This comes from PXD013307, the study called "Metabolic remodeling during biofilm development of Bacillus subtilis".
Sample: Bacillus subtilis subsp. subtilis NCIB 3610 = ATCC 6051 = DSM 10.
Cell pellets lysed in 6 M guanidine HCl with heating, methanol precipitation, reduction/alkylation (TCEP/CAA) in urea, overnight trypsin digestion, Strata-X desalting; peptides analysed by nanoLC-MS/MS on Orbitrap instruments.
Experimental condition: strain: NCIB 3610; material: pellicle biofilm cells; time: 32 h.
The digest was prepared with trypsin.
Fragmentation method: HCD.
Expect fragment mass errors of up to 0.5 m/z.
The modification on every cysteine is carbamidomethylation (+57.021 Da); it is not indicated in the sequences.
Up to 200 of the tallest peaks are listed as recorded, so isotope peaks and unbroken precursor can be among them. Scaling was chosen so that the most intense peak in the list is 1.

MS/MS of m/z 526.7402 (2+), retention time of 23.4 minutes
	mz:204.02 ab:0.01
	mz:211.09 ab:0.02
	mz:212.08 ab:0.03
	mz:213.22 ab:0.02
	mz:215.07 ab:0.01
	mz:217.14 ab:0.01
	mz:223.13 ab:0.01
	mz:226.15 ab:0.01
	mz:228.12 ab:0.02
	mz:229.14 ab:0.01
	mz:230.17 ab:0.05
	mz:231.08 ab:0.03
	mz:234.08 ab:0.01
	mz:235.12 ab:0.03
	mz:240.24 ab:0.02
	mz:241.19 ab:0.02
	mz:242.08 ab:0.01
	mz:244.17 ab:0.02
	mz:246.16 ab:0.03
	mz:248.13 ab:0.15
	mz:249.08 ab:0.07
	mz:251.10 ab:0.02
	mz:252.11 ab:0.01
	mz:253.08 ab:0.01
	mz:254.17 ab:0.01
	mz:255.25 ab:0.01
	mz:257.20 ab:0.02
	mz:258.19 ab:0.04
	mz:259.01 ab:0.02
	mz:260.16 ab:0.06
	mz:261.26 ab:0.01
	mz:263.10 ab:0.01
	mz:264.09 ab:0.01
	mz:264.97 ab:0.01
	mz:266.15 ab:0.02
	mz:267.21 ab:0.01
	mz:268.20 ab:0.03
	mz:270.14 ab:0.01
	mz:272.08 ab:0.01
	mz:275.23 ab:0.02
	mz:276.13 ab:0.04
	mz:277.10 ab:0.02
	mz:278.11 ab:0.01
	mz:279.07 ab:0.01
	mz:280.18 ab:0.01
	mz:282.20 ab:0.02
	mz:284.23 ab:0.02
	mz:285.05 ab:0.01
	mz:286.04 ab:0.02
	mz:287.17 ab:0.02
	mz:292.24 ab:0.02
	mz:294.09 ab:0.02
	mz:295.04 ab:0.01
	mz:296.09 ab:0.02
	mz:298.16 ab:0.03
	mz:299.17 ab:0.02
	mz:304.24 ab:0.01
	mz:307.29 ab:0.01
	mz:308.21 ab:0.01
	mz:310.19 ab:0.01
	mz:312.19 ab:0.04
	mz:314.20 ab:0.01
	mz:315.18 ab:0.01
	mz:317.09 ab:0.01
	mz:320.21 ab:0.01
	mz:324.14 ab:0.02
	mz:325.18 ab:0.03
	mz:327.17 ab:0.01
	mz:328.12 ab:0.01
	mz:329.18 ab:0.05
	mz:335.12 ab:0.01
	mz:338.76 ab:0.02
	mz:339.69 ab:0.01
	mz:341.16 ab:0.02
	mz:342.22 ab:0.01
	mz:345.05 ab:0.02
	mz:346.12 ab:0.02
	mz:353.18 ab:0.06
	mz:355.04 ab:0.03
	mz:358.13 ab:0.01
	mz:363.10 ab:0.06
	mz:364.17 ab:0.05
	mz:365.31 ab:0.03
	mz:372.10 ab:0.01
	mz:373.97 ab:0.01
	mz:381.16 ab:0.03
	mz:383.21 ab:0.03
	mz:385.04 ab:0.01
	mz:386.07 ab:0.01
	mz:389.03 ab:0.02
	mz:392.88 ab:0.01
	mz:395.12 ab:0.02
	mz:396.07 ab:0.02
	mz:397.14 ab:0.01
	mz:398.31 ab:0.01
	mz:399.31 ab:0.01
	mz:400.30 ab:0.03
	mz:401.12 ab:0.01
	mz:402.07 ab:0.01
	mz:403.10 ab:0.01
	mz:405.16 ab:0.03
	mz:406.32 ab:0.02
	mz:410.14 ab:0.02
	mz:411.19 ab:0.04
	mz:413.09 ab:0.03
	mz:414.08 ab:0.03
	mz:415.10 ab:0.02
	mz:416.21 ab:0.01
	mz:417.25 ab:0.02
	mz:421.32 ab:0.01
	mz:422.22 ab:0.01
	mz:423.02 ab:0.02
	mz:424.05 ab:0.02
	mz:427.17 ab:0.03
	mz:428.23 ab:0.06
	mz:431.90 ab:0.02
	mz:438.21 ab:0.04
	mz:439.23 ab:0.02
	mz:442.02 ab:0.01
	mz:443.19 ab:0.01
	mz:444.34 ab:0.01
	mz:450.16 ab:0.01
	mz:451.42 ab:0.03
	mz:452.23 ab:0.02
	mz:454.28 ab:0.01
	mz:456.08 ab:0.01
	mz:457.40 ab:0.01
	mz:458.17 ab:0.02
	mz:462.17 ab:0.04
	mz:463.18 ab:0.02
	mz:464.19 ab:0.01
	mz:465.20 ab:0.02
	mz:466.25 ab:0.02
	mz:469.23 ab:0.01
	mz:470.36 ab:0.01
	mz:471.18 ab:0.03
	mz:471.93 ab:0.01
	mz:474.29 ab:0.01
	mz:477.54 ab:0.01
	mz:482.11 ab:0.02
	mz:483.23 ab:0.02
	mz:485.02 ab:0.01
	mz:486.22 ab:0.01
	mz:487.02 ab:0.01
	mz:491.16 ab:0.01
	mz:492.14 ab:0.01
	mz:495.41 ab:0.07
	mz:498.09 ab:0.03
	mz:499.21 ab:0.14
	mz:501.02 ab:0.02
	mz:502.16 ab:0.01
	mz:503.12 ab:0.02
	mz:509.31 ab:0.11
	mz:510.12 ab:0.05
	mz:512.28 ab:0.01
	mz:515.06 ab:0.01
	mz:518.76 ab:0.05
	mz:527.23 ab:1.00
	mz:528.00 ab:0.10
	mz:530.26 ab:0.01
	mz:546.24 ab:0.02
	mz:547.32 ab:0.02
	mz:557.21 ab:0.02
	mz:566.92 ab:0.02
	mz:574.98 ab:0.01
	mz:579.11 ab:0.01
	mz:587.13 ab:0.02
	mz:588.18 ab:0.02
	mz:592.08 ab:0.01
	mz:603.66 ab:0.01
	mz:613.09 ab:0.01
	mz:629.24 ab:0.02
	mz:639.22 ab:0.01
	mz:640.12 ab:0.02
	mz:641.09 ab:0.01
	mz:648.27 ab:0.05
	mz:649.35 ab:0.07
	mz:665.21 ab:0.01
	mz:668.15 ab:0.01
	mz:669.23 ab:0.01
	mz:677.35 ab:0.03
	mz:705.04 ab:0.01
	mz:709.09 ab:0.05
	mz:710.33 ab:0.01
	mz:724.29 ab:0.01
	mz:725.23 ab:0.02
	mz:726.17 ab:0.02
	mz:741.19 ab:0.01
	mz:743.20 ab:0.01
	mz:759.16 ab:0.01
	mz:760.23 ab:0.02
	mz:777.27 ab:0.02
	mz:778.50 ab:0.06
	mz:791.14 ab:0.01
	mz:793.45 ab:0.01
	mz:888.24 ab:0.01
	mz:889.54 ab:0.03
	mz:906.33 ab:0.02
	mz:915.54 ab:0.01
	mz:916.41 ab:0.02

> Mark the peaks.
363.10 y3 +DTK, 462.17 y4 +V, 648.27 y5 +W, 777.27 y6 +E, 276.13 b2 +M(+15.99)Q, 405.16 b3 +E, 906.33 b7, 248.13 y2 or a2

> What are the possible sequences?
M(+15.99)QEWVDTK (prob. 99%)

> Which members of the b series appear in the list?
b2, b3 and b7.

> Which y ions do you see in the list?
y3, y4, y5 and y6.

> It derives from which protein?
N-acetyl-S-(2-succino)cysteine monooxygenase (scmK, P54950), residues 377 to 384.

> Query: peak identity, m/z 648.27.
The m/z 648.27 peak is y5, meaning the last 5 residues (WVDTK), charge 1+.